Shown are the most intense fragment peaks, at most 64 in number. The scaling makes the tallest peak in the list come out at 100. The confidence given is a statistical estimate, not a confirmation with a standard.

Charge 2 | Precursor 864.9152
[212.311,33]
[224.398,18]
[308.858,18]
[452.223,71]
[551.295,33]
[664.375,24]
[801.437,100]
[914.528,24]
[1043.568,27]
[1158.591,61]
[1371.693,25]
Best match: GGQDGGVDEIHLVYNR (99%)
Modified residues: none; Molecular formula: C73H113N23O26; Share of listed intensity explained: 84%; Bonds covered: 8 of 15; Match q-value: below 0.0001
Assignments:
801.44: y6
452.22: y3
1158.59: y9
551.30: y4
1043.57: y8
1371.69: y12
914.53: y7
664.38: y5

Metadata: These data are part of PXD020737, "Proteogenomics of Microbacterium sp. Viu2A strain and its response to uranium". Source organism: Microbacterium sp. Conditions of this sample: strain: Viu2A. Proteolytic enzyme: trypsin. Measurements were performed with Q Exactive HF as the instrument.